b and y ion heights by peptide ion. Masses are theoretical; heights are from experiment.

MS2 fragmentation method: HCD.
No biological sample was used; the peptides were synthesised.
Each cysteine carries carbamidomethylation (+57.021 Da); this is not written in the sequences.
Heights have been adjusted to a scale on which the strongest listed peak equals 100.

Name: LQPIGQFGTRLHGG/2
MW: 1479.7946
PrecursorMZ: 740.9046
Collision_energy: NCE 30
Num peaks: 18
242.1499 22 b2
270.1197 4 y3
339.2027 2 b3
383.2037 1 y4
452.2867 1 b4
515.2649 7 y10++
539.3049 1 y5
571.8069 4 y11++
620.3333 100 y12++
674.8779 2 b12++
684.3625 2 y13++
697.3740 8 y7
844.4424 9 y8
972.5010 5 y9
1029.5225 21 y10
1142.6066 3 y11
1211.6896 1 b11
1239.6593 41 y12

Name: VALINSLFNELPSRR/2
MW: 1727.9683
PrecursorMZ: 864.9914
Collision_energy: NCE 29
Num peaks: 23
171.1128 45 b2
175.1190 100 y1
284.1969 92 b3
397.2809 12 b4
509.7751 6 y8++
511.3239 4 b5
515.3049 35 y4
566.3171 8 y9++
598.3559 16 b6
609.8331 18 y10++
628.3889 51 y5
666.8546 10 y11++
711.4399 8 b7
723.3966 31 y12++
757.4315 6 y6
779.9387 27 y13++
815.4572 16 y14++
871.4744 12 y7
1018.5428 18 y8
1101.5939 20 b10
1332.7019 18 y11
1445.7859 8 y12
1554.8639 27 b14

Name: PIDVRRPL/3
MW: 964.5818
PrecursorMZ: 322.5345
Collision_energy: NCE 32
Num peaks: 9
211.1441 3 b2
229.1547 8 y2
271.1821 2 y4++
320.7163 100 y5++
326.1711 6 b3
369.2245 1 b6++
378.2298 32 y6++
385.2558 5 y3
434.7718 19 y7++

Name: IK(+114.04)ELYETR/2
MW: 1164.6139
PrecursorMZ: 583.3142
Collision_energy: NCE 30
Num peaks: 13
175.1190 5 y1
276.1666 22 y2
356.2292 9 b2
405.2092 10 y3
485.2718 11 b3
526.7722 42 y7++
568.2725 22 y4
598.3559 3 b4
681.3566 32 y5
761.4192 2 b5
810.3992 100 y6
890.4618 3 b6
1052.5371 20 y7

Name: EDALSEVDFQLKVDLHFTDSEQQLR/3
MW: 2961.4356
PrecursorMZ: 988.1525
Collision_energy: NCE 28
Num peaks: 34
175.1190 20 y1
245.0768 24 b2
288.2030 8 y2
316.1139 85 b3
429.1980 12 b4
516.2300 14 b5
544.3202 9 y4
630.8020 26 y10++
645.2726 14 b6
687.3441 27 y11++
688.3406 8 b12++
744.8575 6 y12++
760.3948 44 y6
858.4392 21 y14++
875.4218 11 y7
914.9813 15 y15++
920.4598 12 b16++
976.4694 56 y8
979.0105 24 y16++
1052.5447 39 y17++
1110.0582 65 y18++
1123.5378 47 y9
1159.5924 50 y19++
1224.1136 26 y20++
1247.5790 8 b11
1260.5967 23 y10
1267.6298 100 y21++
1324.1718 9 y22++
1359.6903 8 y23++
1373.6808 12 y11
1488.7078 21 y12
1589.7693 15 b14
1702.8534 8 b15
1715.8711 6 y14

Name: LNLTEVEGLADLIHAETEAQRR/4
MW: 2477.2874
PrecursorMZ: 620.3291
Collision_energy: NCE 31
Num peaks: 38
175.1190 6 y1
228.1343 71 b2
265.6615 2 y4++
341.2183 9 b3
366.5197 5 y9+++
380.7067 2 y6++
404.2144 1 y10+++
441.9091 2 y11+++
442.2660 5 b4
445.2279 2 y7++
480.2514 4 y12+++
480.7465 5 y8++
503.9305 6 y13+++
530.3157 2 y4
541.6251 3 y14+++
549.2759 26 y9++
560.6323 12 y15+++
571.3086 3 b5
603.6465 3 y16+++
605.8180 18 y10++
636.6693 4 y17+++
662.3600 30 y11++
670.3770 2 b6
679.6835 2 y18+++
713.3661 3 y19+++
719.8735 34 y12++
755.3920 74 y13++
760.4060 2 y6
811.9341 17 y14++
840.4448 100 y15++
904.9661 81 y16++
910.4755 2 b17++
954.5003 39 y17++
960.4857 1 y8
1010.5153 7 b19++
1019.0216 13 y18++
1069.5454 12 y19++
1074.5446 2 b20++

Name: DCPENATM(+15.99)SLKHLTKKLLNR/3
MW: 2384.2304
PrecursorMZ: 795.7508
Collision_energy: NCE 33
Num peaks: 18
175.1190 59 y1
276.0649 60 b2
289.1619 6 y2
402.2459 8 y3
493.3295 12 y8++
515.3300 16 y4
561.8589 17 y9++
643.4250 18 y5
725.9645 14 y12++
771.5200 11 y6
850.0060 33 y14++
872.5676 44 y7
885.5245 27 y15++
942.5460 47 y16++
985.6517 19 y8
1007.0673 30 y17++
1055.5938 100 y18++
1122.7106 27 y9

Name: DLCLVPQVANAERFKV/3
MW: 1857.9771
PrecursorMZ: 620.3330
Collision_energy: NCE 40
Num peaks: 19
118.0863 22 y1
197.1284 9 y3++
229.1183 66 b2
246.1812 16 y2
389.1489 84 b3
502.2330 16 b4
517.2931 3 y9++
549.3508 19 y4
581.3224 9 y10++
601.3014 6 b5
629.8488 59 y11++
678.3933 12 y5
679.3830 12 y12++
749.4304 22 y6
863.4734 50 y7
934.5105 100 y8
1033.5789 91 y9
1161.6375 25 y10
1258.6902 72 y11

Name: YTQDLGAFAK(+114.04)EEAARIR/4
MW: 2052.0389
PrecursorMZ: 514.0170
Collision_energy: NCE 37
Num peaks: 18
175.1190 24 y1
265.1183 14 b2
288.2030 7 y2
293.6928 9 y5++
358.2141 10 y6++
422.7354 23 y7++
435.5738 9 y10+++
508.2038 10 b4
543.8044 35 y8++
579.3229 93 y9++
586.3784 9 y5
652.8571 73 y10++
688.3757 38 y11++
715.4210 4 y6
716.8864 100 y12++
773.4285 52 y13++
830.9419 61 y14++
844.4636 10 y7

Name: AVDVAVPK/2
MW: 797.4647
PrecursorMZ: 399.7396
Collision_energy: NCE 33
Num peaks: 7
147.1128 26 y1
171.1128 73 b2
244.1656 100 y2
286.1397 12 b3
314.6869 4 y6++
385.2082 5 b4
628.3665 33 y6

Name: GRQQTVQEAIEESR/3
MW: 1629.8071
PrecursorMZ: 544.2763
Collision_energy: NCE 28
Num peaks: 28
175.1190 5 y1
214.1299 3 b2
235.6271 1 b4++
262.1510 19 y2
286.1510 15 b5++
317.1638 11 y5++
335.6852 12 b6++
342.1884 3 b3
352.6823 2 y6++
391.1936 32 y3
399.7145 11 b7++
464.2358 26 b8++
470.2470 13 b4
481.2329 7 y8++
499.7543 16 b9++
520.2361 100 y4
556.2964 2 b10++
571.2947 44 b5
633.3203 81 y5
670.3631 61 b6
704.3574 64 y6
798.4217 17 b7
833.4000 65 y7
927.4643 13 b8
961.4585 62 y8
998.5014 22 b9
1060.5270 2 y9
1111.5854 1 b10

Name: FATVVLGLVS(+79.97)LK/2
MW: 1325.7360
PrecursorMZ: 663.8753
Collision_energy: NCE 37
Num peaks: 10
147.1128 31 y1
219.1128 100 b2
260.1969 12 y2
320.1605 74 b3
419.2289 21 b4
427.1952 52 y3
639.3477 10 y5
696.3691 39 y6
809.4532 35 y7
908.5217 21 y8

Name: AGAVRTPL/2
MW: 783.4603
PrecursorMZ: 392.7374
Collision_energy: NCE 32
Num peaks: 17
129.0659 40 b2
132.1019 6 y1
200.1030 12 b3
228.1399 2 b5++
229.1547 33 y2
278.6637 1 b6++
299.1714 2 b4
328.7081 1 y6++
330.2024 6 y3
357.2189 4 y7++
455.2725 11 b5
486.3035 45 y4
556.3202 12 b6
585.3719 68 y5
653.3729 1 b7
656.4090 52 y6
713.4304 100 y7

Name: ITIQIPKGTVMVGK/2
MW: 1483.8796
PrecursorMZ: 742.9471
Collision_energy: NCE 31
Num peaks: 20
147.1128 14 y1
204.1343 23 y2
215.1390 22 b2
303.2027 12 y3
328.2231 4 b3
434.2432 4 y4
456.2816 36 b4
458.7679 3 y9++
515.3099 3 y10++
569.3657 9 b5
579.3392 6 y11++
635.8812 17 y12++
686.4050 15 y13++
691.3807 9 y7
819.4757 3 y8
916.5284 100 y9
1029.6125 18 y10
1157.6711 10 y11
1182.6915 3 b11
1270.7551 5 y12